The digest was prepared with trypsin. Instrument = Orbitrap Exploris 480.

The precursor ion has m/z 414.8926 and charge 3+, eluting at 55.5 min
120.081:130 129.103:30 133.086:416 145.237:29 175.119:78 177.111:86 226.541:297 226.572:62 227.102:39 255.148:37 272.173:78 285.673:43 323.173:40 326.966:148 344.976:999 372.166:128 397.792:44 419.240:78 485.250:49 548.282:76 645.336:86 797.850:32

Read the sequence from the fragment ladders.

The precursor ion at m/z 414.8926 carries charge 3+, so its neutral mass is 1241.656 Da.

y ladder, starting at 19.018 for water plus a proton, read from the C-terminus:
y1 175.119: +156.101 = R
y2 272.173: +97.054 = P
y3 419.240: +147.067 = F
y4 548.282: +129.042 = E
y5 645.336: +97.054 = P
Gap between the last y ion and the whole peptide (MH+): 597.33 = an unread stretch

b series, N-terminal end first, starting from the mass of a proton (1.007):
b 372.166: +371.159 = an unread stretch
b 485.250: +113.084 = L/I

The complement of y 645.336 lies 113.08 from b 485.250: L/I

The steps fix [gap 371.159]LLPEFPR, where a mass stands for residues that they leave open. L = Leu or Ile.

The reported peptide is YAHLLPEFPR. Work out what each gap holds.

- YAH: calculated 371.159, observed 371.159
Its calculated mass is 1241.656 Da, and the precursor gives 1241.656.

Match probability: 0.99
Peak annotations:
ion	m/z
imm. F	120.08
b3	372.17
y5	645.34
y2	272.17
y3	419.24
y1	175.12
y4	548.28
b4	485.25
y5++	323.17
y2-NH3	255.15